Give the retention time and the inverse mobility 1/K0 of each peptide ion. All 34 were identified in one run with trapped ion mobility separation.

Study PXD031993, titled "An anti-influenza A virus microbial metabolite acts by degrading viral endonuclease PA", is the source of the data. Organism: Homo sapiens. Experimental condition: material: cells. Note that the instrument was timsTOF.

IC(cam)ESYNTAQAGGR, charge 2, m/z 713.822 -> 1/K0 0.972, RT 12.9 min
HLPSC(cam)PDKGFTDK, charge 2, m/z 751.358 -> 1/K0 1.014, RT 14.4 min
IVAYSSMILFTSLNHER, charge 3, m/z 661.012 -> 1/K0 0.958, RT 72.7 min
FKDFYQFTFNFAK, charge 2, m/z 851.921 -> 1/K0 1.107, RT 72.4 min
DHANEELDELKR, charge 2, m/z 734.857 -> 1/K0 1.002, RT 17.6 min
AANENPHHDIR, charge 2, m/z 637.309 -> 1/K0 0.954, RT 6.6 min
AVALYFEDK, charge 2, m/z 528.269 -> 1/K0 0.860, RT 44.0 min
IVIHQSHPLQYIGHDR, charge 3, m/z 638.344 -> 1/K0 0.920, RT 24.0 min
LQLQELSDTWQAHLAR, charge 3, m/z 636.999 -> 1/K0 0.911, RT 62.4 min
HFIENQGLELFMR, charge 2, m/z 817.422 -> 1/K0 1.069, RT 63.8 min
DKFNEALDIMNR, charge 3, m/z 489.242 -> 1/K0 0.788, RT 48.8 min
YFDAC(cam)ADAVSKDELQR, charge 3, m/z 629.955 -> 1/K0 0.865, RT 35.3 min
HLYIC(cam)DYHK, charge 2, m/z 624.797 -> 1/K0 0.942, RT 17.5 min
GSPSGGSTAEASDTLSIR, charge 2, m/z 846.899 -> 1/K0 1.065, RT 29.1 min
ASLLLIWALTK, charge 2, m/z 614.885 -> 1/K0 0.956, RT 87.4 min
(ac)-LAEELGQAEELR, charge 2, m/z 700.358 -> 1/K0 0.990, RT 41.7 min
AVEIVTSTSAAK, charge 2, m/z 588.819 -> 1/K0 0.917, RT 22.3 min
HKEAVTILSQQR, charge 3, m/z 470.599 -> 1/K0 0.780, RT 14.7 min
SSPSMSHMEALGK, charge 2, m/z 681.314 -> 1/K0 1.001, RT 21.4 min
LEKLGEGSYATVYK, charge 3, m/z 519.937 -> 1/K0 0.867, RT 36.8 min
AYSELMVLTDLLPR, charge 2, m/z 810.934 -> 1/K0 1.082, RT 89.4 min
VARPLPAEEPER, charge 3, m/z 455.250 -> 1/K0 0.767, RT 15.1 min
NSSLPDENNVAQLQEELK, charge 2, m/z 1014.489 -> 1/K0 1.167, RT 55.2 min
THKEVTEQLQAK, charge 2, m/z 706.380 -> 1/K0 1.027, RT 7.6 min
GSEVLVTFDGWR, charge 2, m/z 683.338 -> 1/K0 0.985, RT 66.4 min
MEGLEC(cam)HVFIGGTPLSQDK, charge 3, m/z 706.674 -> 1/K0 0.905, RT 55.2 min
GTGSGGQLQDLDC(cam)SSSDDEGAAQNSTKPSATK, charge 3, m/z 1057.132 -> 1/K0 1.069, RT 22.0 min
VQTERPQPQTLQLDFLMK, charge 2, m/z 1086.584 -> 1/K0 1.264, RT 65.3 min
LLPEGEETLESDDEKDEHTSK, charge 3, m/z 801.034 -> 1/K0 1.003, RT 24.3 min
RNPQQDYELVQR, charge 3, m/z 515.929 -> 1/K0 0.791, RT 19.8 min
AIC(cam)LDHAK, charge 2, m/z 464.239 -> 1/K0 0.821, RT 10.7 min
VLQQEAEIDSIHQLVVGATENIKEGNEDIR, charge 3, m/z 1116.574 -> 1/K0 1.284, RT 76.1 min
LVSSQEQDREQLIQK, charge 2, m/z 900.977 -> 1/K0 1.153, RT 18.4 min
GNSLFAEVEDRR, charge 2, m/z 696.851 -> 1/K0 1.022, RT 38.7 min